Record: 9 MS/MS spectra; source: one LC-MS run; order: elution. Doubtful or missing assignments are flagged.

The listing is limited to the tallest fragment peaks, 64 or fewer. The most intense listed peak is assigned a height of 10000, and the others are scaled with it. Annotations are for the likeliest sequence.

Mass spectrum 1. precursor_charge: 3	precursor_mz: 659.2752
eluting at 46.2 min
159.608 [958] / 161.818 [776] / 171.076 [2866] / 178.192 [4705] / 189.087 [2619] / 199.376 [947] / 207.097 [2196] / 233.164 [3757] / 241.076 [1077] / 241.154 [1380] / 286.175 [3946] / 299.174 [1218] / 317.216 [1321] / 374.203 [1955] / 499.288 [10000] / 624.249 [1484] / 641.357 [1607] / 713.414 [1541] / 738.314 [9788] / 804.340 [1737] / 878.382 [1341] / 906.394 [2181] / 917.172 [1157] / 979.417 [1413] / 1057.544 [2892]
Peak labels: 207.097 = y2 +ST, 906.394 = b8, 624.249 = b11^2 +PED, 738.314 = b13^2 +ID, 189.087 = y2-H2O
Peptide: LMDHGQSHPEDIDMYST
Chance of being right: 90%
Mods: none; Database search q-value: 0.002; Specificity: one end was not made by the enzyme

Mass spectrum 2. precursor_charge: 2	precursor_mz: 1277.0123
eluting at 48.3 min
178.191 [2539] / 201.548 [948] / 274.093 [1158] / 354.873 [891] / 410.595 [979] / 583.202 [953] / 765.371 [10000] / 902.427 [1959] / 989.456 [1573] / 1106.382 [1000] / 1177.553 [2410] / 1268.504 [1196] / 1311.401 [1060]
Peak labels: 765.371 = y6, 902.427 = y7 +H, 989.456 = y8 +S, 1177.553 = y10 +ST, 1268.504 = prec-NH3^2
Peptide: C(+57.02)ASGFTGEDC(+57.02)QYSTSHPC(+57.02)FVSR
Chance of being right: 60%

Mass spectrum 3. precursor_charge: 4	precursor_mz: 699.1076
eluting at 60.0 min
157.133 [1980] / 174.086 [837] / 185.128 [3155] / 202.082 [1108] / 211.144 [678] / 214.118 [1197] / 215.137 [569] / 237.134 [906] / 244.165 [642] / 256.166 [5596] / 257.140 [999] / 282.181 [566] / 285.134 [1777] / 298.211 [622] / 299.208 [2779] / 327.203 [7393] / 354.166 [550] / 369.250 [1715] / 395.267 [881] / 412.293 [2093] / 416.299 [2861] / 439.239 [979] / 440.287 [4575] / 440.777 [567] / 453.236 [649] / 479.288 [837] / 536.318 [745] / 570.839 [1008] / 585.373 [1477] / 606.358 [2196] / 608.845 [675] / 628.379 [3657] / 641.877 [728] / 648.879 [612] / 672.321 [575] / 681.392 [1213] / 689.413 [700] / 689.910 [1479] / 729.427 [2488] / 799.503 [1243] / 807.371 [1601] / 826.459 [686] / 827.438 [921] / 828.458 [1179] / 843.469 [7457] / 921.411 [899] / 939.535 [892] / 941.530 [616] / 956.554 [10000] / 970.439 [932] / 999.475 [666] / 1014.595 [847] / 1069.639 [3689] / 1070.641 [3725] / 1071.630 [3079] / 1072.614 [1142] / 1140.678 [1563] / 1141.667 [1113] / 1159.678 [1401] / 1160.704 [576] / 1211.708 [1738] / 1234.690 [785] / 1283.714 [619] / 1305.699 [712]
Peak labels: 244.165 = y2 +PK, 585.373 = y5 +VNK, 799.503 = y7 +TI, 479.288 = y9^2 +SA, 1014.595 = y10 +G, 1071.630 = y11 +G, 536.318 = y11^2, 1234.690 = y12 +Y, 1305.699 = y13 +A, 608.845 = y12-H2O^2
Peptide: N(+0.98)SLEEFRPEASARAYGGSATIVNKPK
Chance of being right: 70%
Alternative assignments: NSLEEFRPEASARAYGGSATIVNKPK isolated at M+1 (prob. 15%)

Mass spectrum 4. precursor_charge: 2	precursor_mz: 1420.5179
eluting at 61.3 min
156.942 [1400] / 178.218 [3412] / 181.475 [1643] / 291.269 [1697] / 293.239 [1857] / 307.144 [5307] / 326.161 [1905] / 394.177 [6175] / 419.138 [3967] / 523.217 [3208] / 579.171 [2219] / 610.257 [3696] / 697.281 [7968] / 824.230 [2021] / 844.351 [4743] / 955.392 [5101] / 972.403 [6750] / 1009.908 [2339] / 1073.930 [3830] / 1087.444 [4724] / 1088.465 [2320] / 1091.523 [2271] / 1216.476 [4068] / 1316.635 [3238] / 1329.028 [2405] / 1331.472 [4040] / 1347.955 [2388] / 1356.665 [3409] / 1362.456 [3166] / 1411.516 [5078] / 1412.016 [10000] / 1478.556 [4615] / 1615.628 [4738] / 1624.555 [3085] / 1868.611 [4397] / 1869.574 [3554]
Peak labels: 307.144 = y2 +C(+57.02)K, 394.177 = y3 +S, 523.217 = y4 +E, 610.257 = y5 +S, 697.281 = y6 +S, 844.351 = y7 +F, 972.403 = y8 +Q, 1087.444 = y9 +D, 1216.476 = y10 +E, 1478.556 = y12 +FD, 1615.628 = y13 +H, 1073.930 = y17^2, 419.138 = b3 +C(+57.02)FQ(-17.03), 579.171 = b4 +C(+57.02), 1362.456 = b10, 1624.555 = b12 +FD, 1868.611 = b14 +ED, 955.392 = y8-NH3, 1411.516 = prec-H2O^2, 1412.016 = prec-NH3^2
Peptide: C(+57.02)FQ(-17.03)C(+57.02)DENKC(+57.02)HFDEDQFSSESC(+57.02)K
Chance of being right: 70%

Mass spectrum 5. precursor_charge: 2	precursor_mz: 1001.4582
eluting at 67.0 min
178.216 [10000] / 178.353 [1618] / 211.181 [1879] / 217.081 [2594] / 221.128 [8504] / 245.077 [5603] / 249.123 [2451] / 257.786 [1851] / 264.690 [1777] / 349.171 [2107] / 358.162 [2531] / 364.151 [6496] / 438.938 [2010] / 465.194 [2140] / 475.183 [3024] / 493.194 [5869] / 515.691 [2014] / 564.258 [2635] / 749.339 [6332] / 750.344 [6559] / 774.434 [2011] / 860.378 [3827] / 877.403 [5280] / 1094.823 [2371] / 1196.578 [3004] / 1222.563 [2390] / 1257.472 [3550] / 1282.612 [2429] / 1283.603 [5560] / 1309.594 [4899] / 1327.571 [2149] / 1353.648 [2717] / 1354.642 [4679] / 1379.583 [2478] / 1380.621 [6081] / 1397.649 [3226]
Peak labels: 349.171 = y3 +SDK, 564.258 = y5 +SQ, 749.339 = y8 +GGA, 877.403 = y17^2, 249.123 = b2 +TF, 364.151 = b3 +D, 493.194 = b4 +E, 860.378 = y9-H2O, 475.183 = b4-H2O, 221.128 = a2, 465.194 = a4, 358.162 = int DEI
Peptide: TFDEIASGFRQ(+0.98)GGASQSDK
Chance of being right: 75%

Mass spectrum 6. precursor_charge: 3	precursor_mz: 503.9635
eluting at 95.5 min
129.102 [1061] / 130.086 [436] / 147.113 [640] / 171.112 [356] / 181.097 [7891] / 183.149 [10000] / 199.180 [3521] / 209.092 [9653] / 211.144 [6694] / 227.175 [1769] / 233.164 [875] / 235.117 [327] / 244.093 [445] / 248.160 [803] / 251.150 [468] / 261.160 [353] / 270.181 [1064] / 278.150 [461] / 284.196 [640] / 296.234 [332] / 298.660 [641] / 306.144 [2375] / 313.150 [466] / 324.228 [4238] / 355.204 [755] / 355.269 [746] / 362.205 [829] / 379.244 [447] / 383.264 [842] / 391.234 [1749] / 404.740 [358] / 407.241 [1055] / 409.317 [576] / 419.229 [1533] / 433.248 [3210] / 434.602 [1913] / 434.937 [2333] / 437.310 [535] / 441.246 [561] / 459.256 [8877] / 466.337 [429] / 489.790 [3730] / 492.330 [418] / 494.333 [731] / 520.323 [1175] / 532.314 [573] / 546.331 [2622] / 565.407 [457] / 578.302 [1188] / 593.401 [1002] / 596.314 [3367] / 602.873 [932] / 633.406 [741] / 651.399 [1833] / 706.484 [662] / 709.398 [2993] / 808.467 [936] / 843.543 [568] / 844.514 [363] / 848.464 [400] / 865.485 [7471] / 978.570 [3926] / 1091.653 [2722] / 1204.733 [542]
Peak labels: 147.113 = y1 +K, 248.160 = y2 +T, 362.205 = y3 +N, 459.256 = y4 +P, 596.314 = y5 +H, 298.660 = y5^2, 709.398 = y6 +L, 355.204 = y6^2, 808.467 = y7 +V, 404.740 = y7^2, 865.485 = y8 +G, 433.248 = y8^2, 978.570 = y9 +L, 489.790 = y9^2, 1091.653 = y10 +L, 546.331 = y10^2, 1204.733 = y11 +L, 602.873 = y11^2, 651.399 = y12^2 +P, 434.602 = y12^3, 209.092 = b2 +(-18.01)-EP, 306.144 = b3 +P, 419.229 = b4 +L, 532.314 = b5 +L, 129.102 = y1-H2O, 130.086 = y1-NH3, 441.246 = y4-H2O, 578.302 = y5-H2O, 848.464 = y8-NH3, 181.097 = a2, 278.150 = a3, 391.234 = a4, 171.112 = int LG, 183.149 = int PL-CO, 199.180 = int LL-CO, 211.144 = int PL, 227.175 = int LL, 235.117 = int HP, 251.150 = int LH, 270.181 = int LGV, 284.196 = int LLG, 313.150 = int PNT, 324.228 = int PLL, 383.264 = int LLGV, 407.241 = int GVLH, 437.310 = int PLLL, 494.333 = int PLLLG, 593.401 = int PLLLGV, 434.937 = y12^3 iso1
Peptide: (-18.01)-EPPLLLGVLHPNTK
Chance of being right: 75%

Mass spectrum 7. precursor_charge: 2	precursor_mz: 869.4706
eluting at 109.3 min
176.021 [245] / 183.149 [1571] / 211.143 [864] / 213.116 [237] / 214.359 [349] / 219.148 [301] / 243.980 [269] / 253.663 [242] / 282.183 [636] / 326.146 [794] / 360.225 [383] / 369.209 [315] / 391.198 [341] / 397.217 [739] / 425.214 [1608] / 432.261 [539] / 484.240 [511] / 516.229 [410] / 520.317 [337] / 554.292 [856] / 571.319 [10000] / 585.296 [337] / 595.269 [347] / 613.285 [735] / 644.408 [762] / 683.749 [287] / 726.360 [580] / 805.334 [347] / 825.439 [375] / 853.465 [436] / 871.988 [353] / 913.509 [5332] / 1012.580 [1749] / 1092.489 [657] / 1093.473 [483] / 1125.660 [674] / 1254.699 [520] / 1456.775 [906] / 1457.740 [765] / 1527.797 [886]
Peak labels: 432.261 = y4, 644.408 = y6 +IV, 913.509 = y9 +PGD, 1012.580 = y10 +V, 1125.660 = y11 +I, 1254.699 = y12 +E, 1456.775 = y14 +SD, 1527.797 = y15 +A, 211.143 = b2 +PI, 282.183 = b3 +A, 369.209 = b4 +S, 484.240 = b5 +D, 613.285 = b6 +E, 726.360 = b7 +I, 825.439 = b8 +V, 595.269 = b6-H2O, 183.149 = a2
Peptide: PIASDEIVPGDIVSIGR
Chance of being right: 99%
Mods: none; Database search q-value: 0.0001

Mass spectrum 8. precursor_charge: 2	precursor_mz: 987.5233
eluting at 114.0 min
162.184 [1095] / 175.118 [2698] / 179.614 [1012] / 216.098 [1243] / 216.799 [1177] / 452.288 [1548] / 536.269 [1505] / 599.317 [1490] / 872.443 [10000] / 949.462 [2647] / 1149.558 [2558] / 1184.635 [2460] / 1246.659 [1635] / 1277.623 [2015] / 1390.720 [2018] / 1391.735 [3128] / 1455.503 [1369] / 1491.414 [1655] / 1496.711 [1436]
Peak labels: 175.118 = y1 +R, 949.462 = y8, 1149.558 = y10 +SL, 1277.623 = y11 +Q, 1390.720 = y12 +L, 452.288 = b4, 1391.735 = y12 iso1
Peptide: LPQLMLQSLSTSEELQR isolated at M+1
Chance of being right: 90%
Mods: none; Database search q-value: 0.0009

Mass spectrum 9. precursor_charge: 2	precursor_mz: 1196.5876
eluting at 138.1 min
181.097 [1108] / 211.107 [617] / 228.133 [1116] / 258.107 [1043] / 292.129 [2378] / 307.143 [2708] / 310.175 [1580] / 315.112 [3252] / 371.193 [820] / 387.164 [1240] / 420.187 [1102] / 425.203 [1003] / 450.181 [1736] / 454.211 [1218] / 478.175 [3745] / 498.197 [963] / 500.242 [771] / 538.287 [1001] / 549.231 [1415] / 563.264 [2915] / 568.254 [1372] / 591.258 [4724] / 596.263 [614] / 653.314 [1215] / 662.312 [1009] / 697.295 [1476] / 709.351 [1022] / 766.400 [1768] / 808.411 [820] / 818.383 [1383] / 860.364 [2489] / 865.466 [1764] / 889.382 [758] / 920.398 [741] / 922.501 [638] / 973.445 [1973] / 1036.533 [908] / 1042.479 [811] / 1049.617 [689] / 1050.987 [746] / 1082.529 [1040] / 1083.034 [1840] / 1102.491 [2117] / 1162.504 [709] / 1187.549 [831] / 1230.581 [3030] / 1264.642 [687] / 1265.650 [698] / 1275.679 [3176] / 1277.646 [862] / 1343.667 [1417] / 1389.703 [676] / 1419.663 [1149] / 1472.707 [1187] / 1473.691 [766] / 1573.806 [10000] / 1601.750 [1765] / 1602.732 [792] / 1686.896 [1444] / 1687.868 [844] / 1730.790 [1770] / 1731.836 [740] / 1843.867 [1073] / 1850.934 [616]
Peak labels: 310.175 = y2 +YK, 425.203 = y3 +D, 538.287 = y4 +I, 653.314 = y5 +D, 766.400 = y6 +L, 865.466 = y7 +V, 1275.679 = y11, 1389.703 = y12 +N, 1573.806 = y14 +PS, 1686.896 = y15 +L, 1082.529 = y19^2, 228.133 = b2 +VQ, 818.383 = b7, 211.107 = b2-NH3, 315.112 = int PGC(+57.02), 478.175 = int PGC(+57.02)Y, 591.258 = int PGC(+57.02)YL, 596.263 = int PSNPEA, 1083.034 = y19^2 iso1
Peptide: VQPGC(+57.02)YLPSNPEAIVLDIDYK isolated at M+1
Chance of being right: 25%
Alternative assignments: VQPGC(+57.02)YLPSN(+0.98)PEAIVLDIDYK (prob. 5%)

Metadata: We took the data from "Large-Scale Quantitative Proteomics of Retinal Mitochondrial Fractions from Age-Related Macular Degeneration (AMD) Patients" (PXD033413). The sample analysed here came from Homo sapiens. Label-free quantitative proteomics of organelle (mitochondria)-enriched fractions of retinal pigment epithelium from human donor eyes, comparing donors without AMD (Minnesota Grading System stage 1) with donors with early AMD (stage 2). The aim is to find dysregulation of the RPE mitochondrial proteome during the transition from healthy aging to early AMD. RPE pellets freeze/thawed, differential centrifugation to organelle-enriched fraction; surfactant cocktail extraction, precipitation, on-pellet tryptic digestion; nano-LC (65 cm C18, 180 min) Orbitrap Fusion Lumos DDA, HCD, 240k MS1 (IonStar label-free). Experimental condition: material: retinal pigment epithelium, organelle-enriched fraction; clinical group: no AMD (Minnesota Grading System stage 1). Proteolysis: trypsin. MS instrument: Orbitrap Fusion Lumos.